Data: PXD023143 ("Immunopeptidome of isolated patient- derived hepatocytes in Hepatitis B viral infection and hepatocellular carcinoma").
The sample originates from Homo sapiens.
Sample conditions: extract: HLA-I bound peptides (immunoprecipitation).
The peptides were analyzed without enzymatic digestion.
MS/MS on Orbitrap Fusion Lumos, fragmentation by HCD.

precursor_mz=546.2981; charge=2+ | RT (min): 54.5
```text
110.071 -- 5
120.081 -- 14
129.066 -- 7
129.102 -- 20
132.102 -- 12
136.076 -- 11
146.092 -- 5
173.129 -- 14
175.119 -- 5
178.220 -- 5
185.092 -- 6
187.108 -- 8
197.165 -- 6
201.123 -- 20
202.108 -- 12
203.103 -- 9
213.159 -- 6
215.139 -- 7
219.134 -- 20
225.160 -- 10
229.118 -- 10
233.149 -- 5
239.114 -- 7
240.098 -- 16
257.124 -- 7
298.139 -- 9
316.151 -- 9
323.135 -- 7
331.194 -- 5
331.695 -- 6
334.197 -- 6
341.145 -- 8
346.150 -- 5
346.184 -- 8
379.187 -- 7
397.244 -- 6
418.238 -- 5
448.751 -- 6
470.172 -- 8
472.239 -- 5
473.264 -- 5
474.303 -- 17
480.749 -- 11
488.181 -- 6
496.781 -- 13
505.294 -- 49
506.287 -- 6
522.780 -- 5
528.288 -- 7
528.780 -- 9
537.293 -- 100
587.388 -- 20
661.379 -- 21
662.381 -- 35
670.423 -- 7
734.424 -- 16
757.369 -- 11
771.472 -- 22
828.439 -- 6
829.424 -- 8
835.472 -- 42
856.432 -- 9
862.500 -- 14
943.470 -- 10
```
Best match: QQTM(ox)LRVSI (0.99)
Elemental formula: C45H82N14O15S; Theoretical neutral mass: 1090.5805 Da; Explained intensity: 49%; Cleavages seen: 6 of 8; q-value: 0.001; Organism: Homo sapiens; Observed mass: 1090.582 Da
Ions assigned: 132.102 is y1 +I; 219.134 is y2 +S; 474.303 is y4 +RV; 587.388 is y5 +L; 734.424 is y6 +M(ox); 835.472 is y7 +T; 418.238 is y7++; 257.124 is b2 +QQ; 480.749 is b8++; 201.123 is y2-H2O; 670.423 is y6-CH4SO; 771.472 is y7-CH4SO; 473.264 is y8-H2O++; 239.114 is b2-H2O; 240.098 is b2-NH3; 341.145 is b3-NH3; 488.181 is b4-NH3; 757.369 is b6-NH3; 379.187 is b6-NH3++; 856.432 is b7-NH3; 943.470 is b8-NH3; 472.239 is b8-NH3++; 537.293 is parent-H2O++; 187.108 is int(VS)